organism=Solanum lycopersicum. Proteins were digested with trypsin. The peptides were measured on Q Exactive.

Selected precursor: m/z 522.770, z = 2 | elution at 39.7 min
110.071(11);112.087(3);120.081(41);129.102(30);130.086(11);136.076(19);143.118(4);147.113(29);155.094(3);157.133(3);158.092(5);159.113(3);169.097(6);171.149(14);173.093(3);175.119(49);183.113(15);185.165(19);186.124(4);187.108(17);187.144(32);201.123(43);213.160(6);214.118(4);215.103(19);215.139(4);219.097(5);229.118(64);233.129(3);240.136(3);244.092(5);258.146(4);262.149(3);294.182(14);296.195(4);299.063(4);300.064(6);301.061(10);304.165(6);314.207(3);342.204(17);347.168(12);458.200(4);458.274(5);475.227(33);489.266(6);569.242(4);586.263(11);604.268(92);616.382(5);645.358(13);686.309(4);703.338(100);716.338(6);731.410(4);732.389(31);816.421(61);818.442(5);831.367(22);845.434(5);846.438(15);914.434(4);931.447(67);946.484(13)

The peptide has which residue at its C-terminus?
The residue is arginine (R).

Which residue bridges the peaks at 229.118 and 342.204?
Observed 113.086, residue mass 113.084, matched to leucine or isoleucine (L/I).

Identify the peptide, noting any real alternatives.
* IDIVEQGDR: 0.99

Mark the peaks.
immonium R-NH3 (112.087) | y_1-NH3 (158.092) | y_1 (175.119) | internal-IV-CO (185.165) | a_2 (201.123) | internal-IV (213.160) | b_2 (229.118) | a_3 (314.207) | b_3 (342.204) | y_3 (347.168) | y_4-NH3 (458.200) | y_4 (475.227) | y_5-H2O (586.263) | y_5 (604.268) | y_6-NH3 (686.309) | y_6 (703.338) | y_7 (816.421) | y_8 (931.447)
Another precursor seems to contribute: VDVSGVNVEK/2 at m/z 523.28, with y_1 (147.113) | b_2 (215.103) | y_4 (489.266) | y_6 (645.358) | y_7 (732.389) | y_9 (946.484)